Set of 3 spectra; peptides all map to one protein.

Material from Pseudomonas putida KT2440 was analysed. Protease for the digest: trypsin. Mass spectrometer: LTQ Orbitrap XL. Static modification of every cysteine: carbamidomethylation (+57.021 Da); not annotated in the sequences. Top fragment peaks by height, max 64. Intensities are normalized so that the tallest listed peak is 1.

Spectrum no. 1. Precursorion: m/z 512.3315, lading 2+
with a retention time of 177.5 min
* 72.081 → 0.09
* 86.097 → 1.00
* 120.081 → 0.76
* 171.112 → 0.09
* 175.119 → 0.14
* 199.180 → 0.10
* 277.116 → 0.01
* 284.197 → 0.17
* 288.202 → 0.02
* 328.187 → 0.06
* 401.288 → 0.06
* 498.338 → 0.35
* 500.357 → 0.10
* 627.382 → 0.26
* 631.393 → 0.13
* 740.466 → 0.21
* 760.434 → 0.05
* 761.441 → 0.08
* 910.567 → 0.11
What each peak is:
86.097 → immonium L/I
171.112 → b2
175.119 → y1
284.197 → b3
288.202 → y2
401.288 → y3
498.338 → y4
627.382 → y5
740.466 → y6
910.567 → y8
Proposed peptide: LGLIEPLLR [near certain]

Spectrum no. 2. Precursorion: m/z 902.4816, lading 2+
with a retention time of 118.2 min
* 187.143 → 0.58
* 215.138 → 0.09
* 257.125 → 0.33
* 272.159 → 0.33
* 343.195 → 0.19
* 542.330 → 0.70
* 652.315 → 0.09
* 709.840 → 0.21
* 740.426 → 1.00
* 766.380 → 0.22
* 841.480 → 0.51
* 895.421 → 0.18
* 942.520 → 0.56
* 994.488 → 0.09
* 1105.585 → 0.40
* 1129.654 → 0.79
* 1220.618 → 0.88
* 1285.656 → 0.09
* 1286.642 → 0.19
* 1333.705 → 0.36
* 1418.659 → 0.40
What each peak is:
187.143 → a2
215.138 → b2
257.125 → internal QQ
343.195 → b3
542.330 → y5
740.426 → y7
841.480 → y8
942.520 → y9
1105.585 → y10
1220.618 → y11
1333.705 → y12
Proposed peptide: TLQQLDYTTPTPVQAK [near certain]

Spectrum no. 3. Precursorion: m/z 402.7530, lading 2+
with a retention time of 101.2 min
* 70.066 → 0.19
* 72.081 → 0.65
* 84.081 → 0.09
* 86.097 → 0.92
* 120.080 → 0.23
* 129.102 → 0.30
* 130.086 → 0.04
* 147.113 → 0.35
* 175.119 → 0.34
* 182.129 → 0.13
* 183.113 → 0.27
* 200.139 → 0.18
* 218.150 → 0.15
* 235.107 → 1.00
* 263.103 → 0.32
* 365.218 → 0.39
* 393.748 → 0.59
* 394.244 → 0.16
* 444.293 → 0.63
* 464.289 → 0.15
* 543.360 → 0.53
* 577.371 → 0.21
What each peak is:
72.081 → immonium V
84.081 → immonium K-NH3
86.097 → immonium L/I
120.080 → immonium F
129.102 → y1-H2O
130.086 → y1-NH3
147.113 → y1
200.139 → a2
218.150 → y2
365.218 → y3
393.748 → precursor-H2O++
464.289 → y4
577.371 → y5
Proposed peptide: QVLVFAK [near certain]

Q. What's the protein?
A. DEAD-box ATP-dependent RNA helicase RhpA (rhlE-I, Q88DQ7).

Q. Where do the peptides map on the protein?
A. LGLIEPLLR (6-14), TLQQLDYTTPTPVQAK (15-30), QVLVFAK (246-252).

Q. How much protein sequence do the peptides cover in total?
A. Of 443 residues, they cover 32 (7%).